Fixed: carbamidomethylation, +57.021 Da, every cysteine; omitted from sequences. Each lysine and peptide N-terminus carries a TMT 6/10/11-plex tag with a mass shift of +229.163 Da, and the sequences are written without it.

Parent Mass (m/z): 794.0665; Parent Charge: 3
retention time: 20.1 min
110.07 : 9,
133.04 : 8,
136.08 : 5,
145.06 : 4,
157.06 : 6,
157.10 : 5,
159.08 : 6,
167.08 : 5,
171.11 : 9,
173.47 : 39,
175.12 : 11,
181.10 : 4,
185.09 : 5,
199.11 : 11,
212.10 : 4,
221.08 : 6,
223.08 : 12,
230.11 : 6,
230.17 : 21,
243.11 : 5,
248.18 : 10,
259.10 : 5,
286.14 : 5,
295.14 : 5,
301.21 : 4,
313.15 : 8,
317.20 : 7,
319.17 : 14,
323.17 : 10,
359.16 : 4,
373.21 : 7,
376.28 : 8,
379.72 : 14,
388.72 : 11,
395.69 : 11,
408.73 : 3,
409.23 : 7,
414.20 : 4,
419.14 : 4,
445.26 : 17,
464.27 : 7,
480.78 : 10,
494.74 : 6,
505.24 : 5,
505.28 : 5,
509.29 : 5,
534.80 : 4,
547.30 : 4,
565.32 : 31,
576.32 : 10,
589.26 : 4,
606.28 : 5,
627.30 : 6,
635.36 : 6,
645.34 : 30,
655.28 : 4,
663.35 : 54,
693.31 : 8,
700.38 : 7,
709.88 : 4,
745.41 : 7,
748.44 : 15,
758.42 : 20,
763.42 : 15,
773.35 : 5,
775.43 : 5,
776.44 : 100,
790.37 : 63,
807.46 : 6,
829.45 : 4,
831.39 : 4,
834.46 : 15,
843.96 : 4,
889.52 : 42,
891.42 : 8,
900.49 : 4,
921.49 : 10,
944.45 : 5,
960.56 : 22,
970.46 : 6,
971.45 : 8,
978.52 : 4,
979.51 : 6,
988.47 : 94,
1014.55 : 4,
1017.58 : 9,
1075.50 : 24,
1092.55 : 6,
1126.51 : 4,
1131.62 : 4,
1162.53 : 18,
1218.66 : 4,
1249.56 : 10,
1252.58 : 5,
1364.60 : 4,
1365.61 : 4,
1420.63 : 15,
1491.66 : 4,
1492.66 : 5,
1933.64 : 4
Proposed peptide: SSTASLIAGGGSSSPTPSTGEGSR
ID confidence: secure, 99%
Could also be: nothing close
PTMs: only the fixed ones
Molecular formula: C93[13C]4H163N28[15N]O40
Theoretical neutral mass: 2379.1717 Da
Bonds covered: 19 of 23
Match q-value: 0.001
From protein: Putative UPF0507 protein (CTHT_0053300, G0SDX1)
Protein positions: 1242-1265
Organism: Chaetomium thermophilum
Measured neutral mass: 2379.178 Da
Annotated peaks: 145.06 (int GS) | 157.10 (int SP-CO) | 159.08 (int AS) | 167.08 (int SP-H2O) | 171.11 (int PT-CO) | 175.12 (y1) | 181.10 (int PT-H2O) | 185.09 (int SP) | 199.11 (int PT) | 230.17 (tag ion) | 243.11 (int AGGG) | 259.10 (int GGGS) | 286.14 (int SPT) | 317.20 (b1) | 319.17 (y3) | 359.16 (int SSSP) | 373.21 (int TASL) | 395.69 (y8++) | 494.74 (y10++) | 505.24 (y5) | 505.28 (b3) | 576.32 (b4) | 589.26 (y6-NH3) | 606.28 (y6) | 635.36 (a5) | 645.34 (b5-H2O) | 663.35 (b5) | 693.31 (y7) | 748.44 (a6) | 758.42 (b6-H2O) | 773.35 (y8-NH3) | 776.44 (b6) | 790.37 (y8) | 889.52 (b7) | 891.42 (y9) | 960.56 (b8) | 970.46 (y10-H2O) | 988.47 (y10) | 1017.58 (b9) | 1075.50 (y11) | 1131.62 (b11) | 1162.53 (y12) | 1218.66 (b12) | 1249.56 (y13) | 1420.63 (y16) | 1491.66 (y17) | 1492.66 (y17 isotope)

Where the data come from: Organism of origin: Thermochaetoides thermophila. The proteins were cleaved with trypsin. Spectra from Q Exactive Plus, fragmentation method HCD.